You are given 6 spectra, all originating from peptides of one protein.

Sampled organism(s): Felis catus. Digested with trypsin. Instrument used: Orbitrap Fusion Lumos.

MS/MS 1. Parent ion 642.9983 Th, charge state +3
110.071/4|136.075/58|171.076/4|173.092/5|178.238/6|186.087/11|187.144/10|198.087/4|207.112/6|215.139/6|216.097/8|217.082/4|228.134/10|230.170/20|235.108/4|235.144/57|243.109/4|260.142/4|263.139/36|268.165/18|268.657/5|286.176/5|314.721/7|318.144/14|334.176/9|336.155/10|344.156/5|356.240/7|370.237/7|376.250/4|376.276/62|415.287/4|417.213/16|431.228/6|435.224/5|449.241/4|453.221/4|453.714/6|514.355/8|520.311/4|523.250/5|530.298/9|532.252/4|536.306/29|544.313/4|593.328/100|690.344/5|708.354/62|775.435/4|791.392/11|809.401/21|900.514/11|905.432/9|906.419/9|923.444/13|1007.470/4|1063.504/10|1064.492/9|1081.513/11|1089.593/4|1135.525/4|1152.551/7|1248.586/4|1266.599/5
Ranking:
1. VYATILNAGTNTDGC[Carbamidomethyl]K[TMT6plex] [very strong]
Ion assignments: 593.328 y3, 708.354 y4, 376.276 y1, 136.075 imm. Y, 235.144 a2, 263.139 b2, 536.306 y2, 809.401 y5, 230.170 tag ion, 268.165 internal-ATI-H2O, 417.213 b4-H2O, 318.144 internal-YAT-H2O, 923.444 y6, 186.087 internal-NA, 791.392 y5-H2O, 1081.513 y8, 336.155 internal-YAT, 228.134 internal-LN, 1063.504 y8-H2O, 187.144 internal-TI-CO, 1064.492 y8-NH3, 334.176 b3, 530.298 b5-H2O, 906.419 y6-NH3, 905.432 y6-H2O, 216.097 internal-TN, 1152.551 y9, 215.139 internal-TI, 207.112 internal-YA-CO, 453.714 y6-NH3++, 268.657 y2++, 173.092 internal-AT, 435.224 b4, 286.176 internal-ATI, 344.156 internal-NAGT, 690.344 y11++, 1266.599 y10, 235.108 internal-YA, 217.082 internal-TD, 449.241 internal-YATI, 1007.470 y7-NH3, 243.109 internal-NAG, 1135.525 y9-NH3, 198.087 internal-TN-H2O, 453.221 y6-H2O++, 532.252 y8-H2O++, 1248.586 y10-H2O, 775.435 b7, 260.142 y2-NH3++

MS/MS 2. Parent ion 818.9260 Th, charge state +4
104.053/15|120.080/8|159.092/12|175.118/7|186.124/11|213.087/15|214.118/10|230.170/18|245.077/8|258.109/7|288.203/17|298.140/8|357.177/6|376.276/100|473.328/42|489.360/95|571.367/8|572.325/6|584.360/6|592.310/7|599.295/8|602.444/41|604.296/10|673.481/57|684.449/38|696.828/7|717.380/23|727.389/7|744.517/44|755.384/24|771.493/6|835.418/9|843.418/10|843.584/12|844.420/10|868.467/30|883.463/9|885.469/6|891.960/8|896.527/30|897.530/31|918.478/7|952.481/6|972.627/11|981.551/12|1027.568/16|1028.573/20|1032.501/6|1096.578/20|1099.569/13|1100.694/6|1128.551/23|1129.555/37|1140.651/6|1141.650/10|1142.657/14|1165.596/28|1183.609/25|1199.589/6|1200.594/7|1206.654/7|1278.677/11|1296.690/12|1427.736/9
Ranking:
1. NVTFHGVLLDSLMDEGGNSWQEVAALLK[TMT6plex] [very strong]
Ion assignments: 376.276 y1, 489.360 y2, 673.481 y4, 744.517 y5, 602.444 y3, 868.467 b8, 1165.596 b11-H2O, 1183.609 b11, 755.384 b7, 1096.578 b10, 230.170 tag ion, 104.053 imm. M, 843.584 y6, 1296.690 b12, 981.551 b9, 159.092 imm. W, 972.627 y7, 1278.677 b12-H2O, 186.124 a2, 214.118 b2, 1427.736 b13, 120.080 imm. F, 245.077 internal-DE, 599.295 b5, 298.140 b3-NH3, 258.109 internal-QE, 727.389 a7, 592.310 b11++, 357.177 internal-QEV, 1100.694 y8

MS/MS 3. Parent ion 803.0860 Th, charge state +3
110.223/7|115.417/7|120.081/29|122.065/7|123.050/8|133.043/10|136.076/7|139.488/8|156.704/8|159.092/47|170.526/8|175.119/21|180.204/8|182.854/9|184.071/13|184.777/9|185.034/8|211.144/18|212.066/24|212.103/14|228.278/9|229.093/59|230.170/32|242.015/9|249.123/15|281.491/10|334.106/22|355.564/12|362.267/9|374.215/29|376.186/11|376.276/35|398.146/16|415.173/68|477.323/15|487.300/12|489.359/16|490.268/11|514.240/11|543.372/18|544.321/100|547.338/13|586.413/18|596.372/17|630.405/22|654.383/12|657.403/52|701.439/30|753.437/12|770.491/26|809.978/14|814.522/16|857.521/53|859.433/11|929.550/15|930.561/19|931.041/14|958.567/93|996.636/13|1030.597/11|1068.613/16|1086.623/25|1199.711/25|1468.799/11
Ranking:
1. NNWVTFLDAM[Oxidation]LQTSILGLAQR [very strong]
Ion assignments: 544.321 y5, 958.567 y9, 415.173 b3, 229.093 b2, 857.521 y8, 657.403 y6, 159.092 imm. W, 120.081 imm. F, 374.215 y3, 770.491 y7, 1086.623 y10, 1199.711 y11, 212.066 b2-NH3, 334.106 internal-DAM[Oxidation], 175.119 y1, 1068.613 y10-H2O, 398.146 b3-NH3, 249.123 internal-TF, 487.300 y4, 376.186 internal-FLD, 514.240 b4

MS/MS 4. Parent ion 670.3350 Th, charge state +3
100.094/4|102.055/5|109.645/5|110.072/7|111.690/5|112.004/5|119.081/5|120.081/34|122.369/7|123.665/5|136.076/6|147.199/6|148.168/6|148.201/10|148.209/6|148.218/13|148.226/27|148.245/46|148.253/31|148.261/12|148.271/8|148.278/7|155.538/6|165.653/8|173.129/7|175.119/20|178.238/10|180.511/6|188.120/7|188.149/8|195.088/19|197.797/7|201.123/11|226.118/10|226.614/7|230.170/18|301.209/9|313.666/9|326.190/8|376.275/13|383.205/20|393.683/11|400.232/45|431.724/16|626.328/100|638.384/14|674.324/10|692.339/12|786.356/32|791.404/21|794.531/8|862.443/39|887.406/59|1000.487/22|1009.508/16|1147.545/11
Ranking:
1. GHPLGETVAFLTC[Carbamidomethyl]PEPQR [very strong]
Ion assignments: 626.328 y5, 887.406 y7, 400.232 y3, 862.443 b9, 120.081 imm. F, 786.356 y6, 1000.487 y8, 791.404 b8, 383.205 y3-NH3, 175.119 y1, 195.088 b2, 1009.508 b10, 431.724 b9++, 692.339 b7, 201.123 internal-TV, 393.683 y6++, 674.324 b7-H2O, 226.118 internal-PQ, 313.666 y5++, 173.129 internal-TV-CO, 110.072 imm. H, 102.055 imm. E

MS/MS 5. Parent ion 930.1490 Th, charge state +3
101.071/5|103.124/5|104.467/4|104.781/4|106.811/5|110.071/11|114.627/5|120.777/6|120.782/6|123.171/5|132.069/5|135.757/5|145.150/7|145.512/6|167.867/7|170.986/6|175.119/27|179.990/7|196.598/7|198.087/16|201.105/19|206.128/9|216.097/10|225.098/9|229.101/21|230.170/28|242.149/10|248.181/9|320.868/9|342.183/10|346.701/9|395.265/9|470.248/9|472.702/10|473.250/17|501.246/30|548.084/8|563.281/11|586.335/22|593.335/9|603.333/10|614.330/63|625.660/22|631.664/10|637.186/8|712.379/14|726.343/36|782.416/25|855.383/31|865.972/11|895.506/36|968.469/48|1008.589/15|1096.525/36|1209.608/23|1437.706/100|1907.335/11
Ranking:
1. LYSHIPALLNTQPMLQLEYTATDR [very strong]
Ion assignments: 1437.706 y12, 614.330 b5, 968.469 y8, 895.506 b8, 1096.525 y9, 726.343 y6, 855.383 y7, 501.246 b4, 175.119 y1, 782.416 b7, 1209.608 y10, 586.335 a5, 229.101 internal-PM, 201.105 internal-PM-CO, 473.250 a4, 198.087 internal-NT-H2O, 1008.589 b9, 563.281 y5, 110.071 imm. H, 216.097 internal-NT, 342.183 internal-PML, 603.333 b11-H2O++, 242.149 internal-LQ, 395.265 internal-IPAL, 225.098 internal-SH, 101.071 imm. Q

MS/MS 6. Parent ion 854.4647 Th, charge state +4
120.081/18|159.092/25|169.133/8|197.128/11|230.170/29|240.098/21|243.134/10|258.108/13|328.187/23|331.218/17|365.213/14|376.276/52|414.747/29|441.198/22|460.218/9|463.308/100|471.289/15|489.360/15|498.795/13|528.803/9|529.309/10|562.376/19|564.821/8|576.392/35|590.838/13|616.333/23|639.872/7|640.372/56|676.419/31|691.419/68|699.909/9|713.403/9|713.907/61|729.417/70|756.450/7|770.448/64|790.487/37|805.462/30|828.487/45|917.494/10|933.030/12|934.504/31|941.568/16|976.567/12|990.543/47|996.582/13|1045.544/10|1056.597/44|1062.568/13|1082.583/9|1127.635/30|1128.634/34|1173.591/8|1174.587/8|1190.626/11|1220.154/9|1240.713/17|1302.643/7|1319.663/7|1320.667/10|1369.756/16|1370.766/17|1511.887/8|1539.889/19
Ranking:
1. [TMT6plex]-RPVLWDSPVFLPVEDPSFQWVN[Deamidated]SLK[TMT6plex] [very strong]
Ion assignments: 691.419 y4, 770.448 b11++, 713.907 b10++, 640.372 b9++, 376.276 y1, 990.543 b15++, 790.487 y5, 576.392 y3, 230.170 tag ion, 159.092 imm. W, 441.198 internal-PVED, 1539.889 b11, 120.081 imm. F, 489.360 y2, 996.582 b6, 498.795 b6++, 590.838 b8++, 933.030 b14++, 976.567 y6, 1220.154 b19++, 460.218 internal-PSFQ, 1082.583 b17++, 1511.887 a11

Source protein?
Fatty acid synthase (FASN, A0ABI7YDG3).